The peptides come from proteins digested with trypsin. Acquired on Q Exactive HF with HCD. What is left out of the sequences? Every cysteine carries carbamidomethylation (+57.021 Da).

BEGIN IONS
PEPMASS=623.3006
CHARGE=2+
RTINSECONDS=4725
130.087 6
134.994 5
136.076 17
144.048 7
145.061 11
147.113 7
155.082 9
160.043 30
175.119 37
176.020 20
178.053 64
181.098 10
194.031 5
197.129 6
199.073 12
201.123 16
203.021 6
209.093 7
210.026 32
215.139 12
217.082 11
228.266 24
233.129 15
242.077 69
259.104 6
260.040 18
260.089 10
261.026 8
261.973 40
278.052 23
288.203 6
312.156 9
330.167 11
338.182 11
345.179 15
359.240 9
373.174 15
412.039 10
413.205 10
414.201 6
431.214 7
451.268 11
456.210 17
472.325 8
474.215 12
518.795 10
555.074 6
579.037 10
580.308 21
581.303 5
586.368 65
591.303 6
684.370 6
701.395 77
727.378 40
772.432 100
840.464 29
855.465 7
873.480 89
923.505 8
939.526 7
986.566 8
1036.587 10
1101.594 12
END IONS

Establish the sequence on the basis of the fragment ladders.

The 2+ precursor at m/z 623.3006 corresponds to a neutral mass of 1244.587 Da.

y series, read from the C-terminus, beginning at water plus a proton (19.018):
y1 175.119: +156.101 = R
y2 338.182: +163.063 = Y
y3 451.268: +113.086 = L/I
y4 580.308: +129.040 = E
y5 727.378: +147.070 = F
y6 840.464: +113.086 = L/I
MH+ - last y ion: 405.13 = a stretch of undetermined residues

Start at 1.007 (a proton) and follow the b series from the N-terminus:
b2 145.061: +144.054 = possibly G + S (order not shown)
b3 259.104: +114.043 = N

Joining the ladders at b 259.104 and y 840.464: 147.03 = M(+15.99)

That gives <144.054>NM[+15.9949]LFELYR; these steps do not settle the rest. I and L are not distinguished.

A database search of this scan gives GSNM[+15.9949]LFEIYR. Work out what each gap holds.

144.054 = GS (calculated 144.053)
Total: 1244.586 Da calculated, 1244.587 Da from the precursor.

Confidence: 0.99
Ions assigned: imm(Y) = 136.076, b2 = 145.061, y1 = 175.119, b3-NH3 = 242.077, b3 = 259.104, y2 = 338.182, y3 = 451.268, y4 = 580.308, p-CH4SO²⁺ = 591.303, y5 = 727.378, y6 = 840.464, y7-CH4SO = 923.505